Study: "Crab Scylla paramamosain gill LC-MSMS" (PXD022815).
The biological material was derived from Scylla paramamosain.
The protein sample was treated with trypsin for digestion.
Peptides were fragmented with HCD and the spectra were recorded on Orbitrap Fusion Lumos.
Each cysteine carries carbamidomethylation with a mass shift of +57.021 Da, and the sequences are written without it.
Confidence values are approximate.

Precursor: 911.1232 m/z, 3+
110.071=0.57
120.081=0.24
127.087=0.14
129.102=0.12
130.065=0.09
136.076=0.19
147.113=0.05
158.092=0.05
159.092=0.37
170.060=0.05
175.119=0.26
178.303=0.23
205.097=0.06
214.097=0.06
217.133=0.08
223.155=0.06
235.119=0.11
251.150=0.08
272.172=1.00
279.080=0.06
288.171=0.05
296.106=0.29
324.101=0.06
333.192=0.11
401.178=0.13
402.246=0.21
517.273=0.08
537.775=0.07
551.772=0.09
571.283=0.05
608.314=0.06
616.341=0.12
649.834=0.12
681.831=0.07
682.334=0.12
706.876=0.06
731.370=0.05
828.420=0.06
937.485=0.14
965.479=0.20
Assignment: REDIGVGTHHLM[+15.9949]IHLENPFWWK, probability 90%
Modified residues: oxidation on M12 | Precursor error: -0.4 ppm | Matched intensity: 38% | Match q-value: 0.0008 | Precursor neutral mass: 2730.348 Da | Specificity: one end was not made by the enzyme
Labelled peaks: imm H 110.071, imm W 159.092, imm F 120.081, b9 965.479, a9 937.485, b3 401.178, y1-H2O 129.102, y2 333.192, b10^2 551.772, b12^2 681.831, b8 828.420, b11^2 608.314, y1 147.113, b5 571.283